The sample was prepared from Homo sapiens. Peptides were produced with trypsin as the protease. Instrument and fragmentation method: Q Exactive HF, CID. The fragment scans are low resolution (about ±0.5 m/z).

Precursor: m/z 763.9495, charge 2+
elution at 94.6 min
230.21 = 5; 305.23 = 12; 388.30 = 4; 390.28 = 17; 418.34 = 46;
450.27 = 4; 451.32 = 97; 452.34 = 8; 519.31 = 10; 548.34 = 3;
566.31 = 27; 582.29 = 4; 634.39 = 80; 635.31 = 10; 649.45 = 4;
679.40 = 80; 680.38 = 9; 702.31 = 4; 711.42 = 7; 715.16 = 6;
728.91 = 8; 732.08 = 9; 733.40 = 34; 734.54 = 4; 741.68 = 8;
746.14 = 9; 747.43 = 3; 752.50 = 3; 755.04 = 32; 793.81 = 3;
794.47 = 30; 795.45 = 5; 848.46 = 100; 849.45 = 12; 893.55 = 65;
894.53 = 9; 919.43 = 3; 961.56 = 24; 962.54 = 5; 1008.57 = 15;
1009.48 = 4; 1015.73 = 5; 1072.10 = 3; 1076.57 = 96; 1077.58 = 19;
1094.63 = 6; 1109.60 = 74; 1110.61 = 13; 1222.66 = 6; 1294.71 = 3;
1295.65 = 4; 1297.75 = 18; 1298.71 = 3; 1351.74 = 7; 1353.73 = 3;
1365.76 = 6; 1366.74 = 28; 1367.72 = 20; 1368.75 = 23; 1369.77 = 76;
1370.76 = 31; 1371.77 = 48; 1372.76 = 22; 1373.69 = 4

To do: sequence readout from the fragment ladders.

For precursor m/z 763.9495 and charge 2+: neutral mass 1525.884 Da.

y ladder, starting at 19.018 for water plus a proton, read from the C-terminus:
y1 451.32: +432.30 = K(+304.21)
y2 566.31: +114.99 = D
y3 679.40: +113.09 = L/I
y4 794.47: +115.07 = D
y5 893.55: +99.08 = V
y6 1008.57: +115.02 = D
y7 1109.60: +101.03 = T
Final y -> MH+: 417.29 = L/I with the terminal +304.21

Series: b; read from: N-terminus; start: a proton (1.007):
b1 418.34: +417.33 = L/I with the terminal +304.21
b2 519.31: +100.97 = T
b3 634.39: +115.08 = D
b4 733.40: +99.01 = V
b5 848.46: +115.06 = D
b6 961.56: +113.10 = L/I
b7 1076.57: +115.01 = D
MH+ minus water minus the last b ion: 432.31 = K(+304.21)

Match = [TMTpro]-ITDVDIDK[TMTpro], mass (calc.) = 1525.885 Da. The ladders do not distinguish L from I.

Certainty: 99%
Fragment annotation: 390.28 a1; 418.34 b1; 451.32 y1; 452.34 y1 isotope; 519.31 b2; 548.34 y2-H2O; 566.31 y2; 634.39 b3; 635.31 b3 isotope; 679.40 y3; 680.38 y3 isotope; 733.40 b4; 734.54 b4 isotope; 755.04 p-H2O++; 794.47 y4; 795.45 y4 isotope; 848.46 b5; 849.45 b5 isotope; 893.55 y5; 894.53 y5 isotope; 961.56 b6; 962.54 b6 isotope; 1008.57 y6; 1009.48 y6 isotope; 1076.57 b7; 1077.58 b7 isotope; 1109.60 y7; 1110.61 y7 isotope